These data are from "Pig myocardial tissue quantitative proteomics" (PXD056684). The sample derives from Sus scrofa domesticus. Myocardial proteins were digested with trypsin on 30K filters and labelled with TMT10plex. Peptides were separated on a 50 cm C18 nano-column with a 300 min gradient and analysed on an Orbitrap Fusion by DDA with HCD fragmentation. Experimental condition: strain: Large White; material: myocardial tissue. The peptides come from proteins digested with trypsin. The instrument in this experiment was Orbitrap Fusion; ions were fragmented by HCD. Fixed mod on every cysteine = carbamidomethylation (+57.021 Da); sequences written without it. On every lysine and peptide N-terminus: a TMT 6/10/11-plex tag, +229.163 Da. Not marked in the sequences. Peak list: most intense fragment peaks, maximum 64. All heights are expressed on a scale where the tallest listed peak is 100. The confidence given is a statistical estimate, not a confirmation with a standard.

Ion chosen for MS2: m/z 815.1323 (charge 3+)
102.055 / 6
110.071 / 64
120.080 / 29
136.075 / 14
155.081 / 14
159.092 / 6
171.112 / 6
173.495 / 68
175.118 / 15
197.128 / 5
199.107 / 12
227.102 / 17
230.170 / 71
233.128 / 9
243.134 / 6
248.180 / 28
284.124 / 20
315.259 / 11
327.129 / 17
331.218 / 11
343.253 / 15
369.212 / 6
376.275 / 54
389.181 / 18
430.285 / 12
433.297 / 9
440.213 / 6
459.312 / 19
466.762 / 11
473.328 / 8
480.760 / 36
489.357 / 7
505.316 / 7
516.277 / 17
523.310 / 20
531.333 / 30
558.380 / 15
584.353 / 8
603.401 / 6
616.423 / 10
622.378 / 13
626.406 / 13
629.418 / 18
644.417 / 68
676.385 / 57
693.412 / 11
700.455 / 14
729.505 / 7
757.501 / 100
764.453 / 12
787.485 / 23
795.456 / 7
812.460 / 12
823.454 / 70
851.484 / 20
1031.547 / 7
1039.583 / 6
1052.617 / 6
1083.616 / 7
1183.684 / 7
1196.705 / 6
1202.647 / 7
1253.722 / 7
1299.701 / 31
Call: TVTLIPGDGIGPEISAAVM[+15.9949]K
Confidence: confident
Modifications: oxidation on M19; Precursor mass error: -2.4 ppm; Precursor neutral mass: 2442.375 Da; Residues whose order the peaks leave open: P6-G9, P12-I14
Ion assignments:
102.055 / 6 imm. E
110.071 / 64 ?
120.080 / 29 ?
136.075 / 14 ?
155.081 / 14 ?
159.092 / 6 ?
171.112 / 6 ?
173.495 / 68 ?
175.118 / 15 ?
197.128 / 5 ?
199.107 / 12 ?
227.102 / 17 ?
230.170 / 71 intact tag
233.128 / 9 ?
243.134 / 6 ?
248.180 / 28 ?
284.124 / 20 internal-GPE
315.259 / 11 ?
327.129 / 17 internal-PGDG
331.218 / 11 b1
343.253 / 15 ?
369.212 / 6 ?
376.275 / 54 y1
389.181 / 18 internal-AAVM[+15.9949]
430.285 / 12 b2
433.297 / 9 ?
440.213 / 6 internal-PGDGI
459.312 / 19 y2-64
466.762 / 11 ?
473.328 / 8 ?
480.760 / 36 ?
489.357 / 7 ?
505.316 / 7 ?
516.277 / 17 ?
523.310 / 20 y2
531.333 / 30 b3
558.380 / 15 y3-64
584.353 / 8 ?
603.401 / 6 ?
616.423 / 10 a4
622.378 / 13 y3
626.406 / 13 b4-18
629.418 / 18 y4-64
644.417 / 68 b4
676.385 / 57 y4-17
693.412 / 11 y4
700.455 / 14 y5-64
729.505 / 7 a5
757.501 / 100 b5
764.453 / 12 y5
787.485 / 23 y6-64
795.456 / 7 ?
812.460 / 12 ?
823.454 / 70 ?
851.484 / 20 y6
1031.547 / 7 ?
1039.583 / 6 ?
1052.617 / 6 ?
1083.616 / 7 b9
1183.684 / 7 y10-64
1196.705 / 6 b10
1202.647 / 7 ?
1253.722 / 7 b11
1299.701 / 31 ?
Apparently also in the isolation window: AFLDFHALPYQVVEVNPVR, charge 3, m/z 815.11; its peaks: 175.118 y1, 584.353 y5, 812.460 y7, 823.454 b5, 1031.547 b7, 1039.583 y9, 1202.647 y10, 1299.701 y11